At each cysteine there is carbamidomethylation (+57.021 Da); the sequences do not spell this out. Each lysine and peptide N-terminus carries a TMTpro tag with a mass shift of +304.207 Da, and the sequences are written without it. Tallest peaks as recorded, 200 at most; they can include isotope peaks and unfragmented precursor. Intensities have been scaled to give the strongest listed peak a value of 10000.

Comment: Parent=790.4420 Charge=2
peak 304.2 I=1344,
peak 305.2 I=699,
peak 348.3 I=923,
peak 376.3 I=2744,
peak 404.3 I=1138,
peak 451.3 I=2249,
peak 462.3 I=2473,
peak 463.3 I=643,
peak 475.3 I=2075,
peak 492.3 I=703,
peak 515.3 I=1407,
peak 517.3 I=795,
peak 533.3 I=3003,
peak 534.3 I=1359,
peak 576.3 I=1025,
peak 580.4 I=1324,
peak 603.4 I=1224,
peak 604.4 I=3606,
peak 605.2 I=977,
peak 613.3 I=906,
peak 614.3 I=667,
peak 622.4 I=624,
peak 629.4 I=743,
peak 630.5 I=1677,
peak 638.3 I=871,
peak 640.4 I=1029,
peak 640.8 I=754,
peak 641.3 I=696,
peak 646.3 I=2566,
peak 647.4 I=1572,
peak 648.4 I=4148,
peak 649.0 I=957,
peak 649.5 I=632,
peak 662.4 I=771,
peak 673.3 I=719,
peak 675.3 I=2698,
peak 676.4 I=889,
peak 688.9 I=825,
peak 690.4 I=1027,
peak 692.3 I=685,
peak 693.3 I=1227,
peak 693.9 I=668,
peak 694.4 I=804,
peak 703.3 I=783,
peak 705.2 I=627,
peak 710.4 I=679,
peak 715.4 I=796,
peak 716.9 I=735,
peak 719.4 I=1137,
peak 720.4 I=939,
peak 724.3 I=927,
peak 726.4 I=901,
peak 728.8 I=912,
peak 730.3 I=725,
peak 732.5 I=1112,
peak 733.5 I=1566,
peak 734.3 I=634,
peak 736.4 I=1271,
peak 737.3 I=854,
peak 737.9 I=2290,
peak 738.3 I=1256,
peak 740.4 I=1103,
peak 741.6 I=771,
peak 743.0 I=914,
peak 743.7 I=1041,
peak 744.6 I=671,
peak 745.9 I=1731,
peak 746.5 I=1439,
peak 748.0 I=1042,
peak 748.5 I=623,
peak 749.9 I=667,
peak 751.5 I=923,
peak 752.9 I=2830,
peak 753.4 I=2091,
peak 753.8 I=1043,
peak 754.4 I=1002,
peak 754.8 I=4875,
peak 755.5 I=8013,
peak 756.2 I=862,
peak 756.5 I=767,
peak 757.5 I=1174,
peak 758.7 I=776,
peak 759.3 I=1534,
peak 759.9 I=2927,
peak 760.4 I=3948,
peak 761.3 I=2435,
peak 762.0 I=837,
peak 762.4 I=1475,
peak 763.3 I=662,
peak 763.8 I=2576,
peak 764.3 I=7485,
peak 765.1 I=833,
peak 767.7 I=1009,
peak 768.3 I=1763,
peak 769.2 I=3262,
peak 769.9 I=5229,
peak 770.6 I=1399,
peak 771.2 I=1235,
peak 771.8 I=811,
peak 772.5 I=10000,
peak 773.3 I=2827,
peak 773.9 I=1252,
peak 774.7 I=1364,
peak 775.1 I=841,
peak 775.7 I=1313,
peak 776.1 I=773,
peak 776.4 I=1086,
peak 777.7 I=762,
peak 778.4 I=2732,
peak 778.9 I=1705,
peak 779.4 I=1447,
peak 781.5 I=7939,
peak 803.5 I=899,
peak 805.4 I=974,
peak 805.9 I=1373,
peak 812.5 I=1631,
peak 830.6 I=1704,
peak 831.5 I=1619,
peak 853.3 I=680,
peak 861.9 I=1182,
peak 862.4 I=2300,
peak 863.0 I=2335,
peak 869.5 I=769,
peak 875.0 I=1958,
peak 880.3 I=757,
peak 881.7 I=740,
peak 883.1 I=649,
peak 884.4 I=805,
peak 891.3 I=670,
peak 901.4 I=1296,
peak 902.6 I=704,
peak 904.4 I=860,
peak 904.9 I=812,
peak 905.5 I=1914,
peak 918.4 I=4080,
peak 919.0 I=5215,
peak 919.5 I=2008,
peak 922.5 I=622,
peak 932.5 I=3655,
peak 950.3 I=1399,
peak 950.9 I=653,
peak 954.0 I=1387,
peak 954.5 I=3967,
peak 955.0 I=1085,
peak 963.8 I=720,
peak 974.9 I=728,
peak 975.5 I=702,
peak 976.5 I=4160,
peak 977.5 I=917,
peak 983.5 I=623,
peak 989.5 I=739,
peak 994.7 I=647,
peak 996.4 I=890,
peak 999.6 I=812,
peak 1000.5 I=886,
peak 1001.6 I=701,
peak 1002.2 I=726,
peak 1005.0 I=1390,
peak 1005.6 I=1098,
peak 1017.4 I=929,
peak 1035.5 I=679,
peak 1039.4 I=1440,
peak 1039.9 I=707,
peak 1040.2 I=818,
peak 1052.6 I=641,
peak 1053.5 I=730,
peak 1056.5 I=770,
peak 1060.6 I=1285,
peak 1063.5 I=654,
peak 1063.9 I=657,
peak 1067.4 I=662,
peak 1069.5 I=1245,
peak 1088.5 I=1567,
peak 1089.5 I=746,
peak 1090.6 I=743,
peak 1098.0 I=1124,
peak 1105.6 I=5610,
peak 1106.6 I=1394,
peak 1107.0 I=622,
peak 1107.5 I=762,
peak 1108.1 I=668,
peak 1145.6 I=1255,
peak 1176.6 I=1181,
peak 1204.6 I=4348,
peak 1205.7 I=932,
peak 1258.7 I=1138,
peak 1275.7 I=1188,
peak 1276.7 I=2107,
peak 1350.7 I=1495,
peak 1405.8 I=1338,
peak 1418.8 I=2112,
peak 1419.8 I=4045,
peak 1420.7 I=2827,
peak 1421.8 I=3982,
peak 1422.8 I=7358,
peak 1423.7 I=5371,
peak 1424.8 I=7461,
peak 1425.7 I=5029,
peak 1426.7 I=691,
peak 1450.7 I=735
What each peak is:
304.2 → y2-18
348.3 → a1
376.3 → b1
475.3 → b2
492.3 → y4
576.3 → a3
604.4 → b3
605.2 → b3 iso1
648.4 → y6
675.3 → b4
676.4 → b4 iso1
732.5 → b5
781.5 → precursor-18^2
803.5 → b6
905.5 → y9
932.5 → b7
976.5 → y10
977.5 → y10 iso1
989.5 → b8
1088.5 → b9 or y11-17
1105.6 → y11
1106.6 → y11 iso1
1145.6 → b10
1204.6 → y12
1205.7 → y12 iso1
1258.7 → b11
1405.8 → b12
Best candidate: AVEAGAEGVGLFR 99%
Mods: only the fixed ones; Molecular formula: C64[13C]7H115N17[15N]2O21; Mass error: +0.3 ppm; Bond coverage: 12 of 12; Termini: one end was not made by the enzyme; Order not shown by the fragments: none

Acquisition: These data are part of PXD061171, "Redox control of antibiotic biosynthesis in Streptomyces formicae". Material from Streptomyces formicae was analysed. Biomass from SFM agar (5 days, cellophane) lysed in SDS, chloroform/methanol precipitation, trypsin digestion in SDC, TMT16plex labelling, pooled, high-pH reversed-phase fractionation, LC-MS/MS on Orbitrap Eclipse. Cleaved with trypsin. MS instrument: Orbitrap Eclipse | fragmentation: CID. Fragment tolerance: 0.5 m/z.